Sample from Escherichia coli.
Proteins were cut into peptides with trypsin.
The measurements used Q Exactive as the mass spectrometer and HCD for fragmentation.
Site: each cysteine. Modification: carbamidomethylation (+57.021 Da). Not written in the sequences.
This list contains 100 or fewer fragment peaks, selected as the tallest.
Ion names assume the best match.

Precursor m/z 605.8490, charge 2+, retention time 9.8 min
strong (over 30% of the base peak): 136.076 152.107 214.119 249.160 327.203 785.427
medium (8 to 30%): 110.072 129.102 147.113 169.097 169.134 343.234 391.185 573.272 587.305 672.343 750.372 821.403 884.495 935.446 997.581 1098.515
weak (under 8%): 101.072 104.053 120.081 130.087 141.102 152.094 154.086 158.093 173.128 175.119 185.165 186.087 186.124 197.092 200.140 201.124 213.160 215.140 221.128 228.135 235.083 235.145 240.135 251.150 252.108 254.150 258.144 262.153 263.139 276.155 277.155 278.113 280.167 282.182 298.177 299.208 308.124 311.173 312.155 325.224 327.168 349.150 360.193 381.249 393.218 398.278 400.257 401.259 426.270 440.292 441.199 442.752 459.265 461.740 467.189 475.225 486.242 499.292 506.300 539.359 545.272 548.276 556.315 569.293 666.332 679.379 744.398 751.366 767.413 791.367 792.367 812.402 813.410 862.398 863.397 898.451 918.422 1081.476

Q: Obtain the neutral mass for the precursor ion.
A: Multiplying (m/z − 1.00728) by 2 gives a neutral mass of 1209.683 Da.

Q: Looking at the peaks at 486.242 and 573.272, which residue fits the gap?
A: Delta = 87.030; match: serine (S) (residue mass 87.032).

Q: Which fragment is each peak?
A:
175.119 → y1
262.153 → y2
486.242 → y4
573.272 → y5
672.343 → y6
785.427 → y7
393.218 → y7++
884.495 → y8
442.752 → y8++
997.581 → y9
499.292 → y9++
556.315 → y10++
214.119 → b2
327.203 → b3
426.270 → b4
539.359 → b5
158.093 → y1-NH3
767.413 → y7-H2O
197.092 → b2-NH3
186.124 → a2
299.208 → a3
398.278 → a4
110.072 → Imm-H

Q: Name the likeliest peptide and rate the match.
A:
* VNLVIVSHSSR (99%)

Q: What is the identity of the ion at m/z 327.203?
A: The identity of the m/z 327.203 peak is b3: the first 3 residues (VNL), charge 1+.

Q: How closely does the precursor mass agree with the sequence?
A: The deviation from the calculated m/z of 605.8488 is +0.4 ppm.

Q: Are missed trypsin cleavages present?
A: No.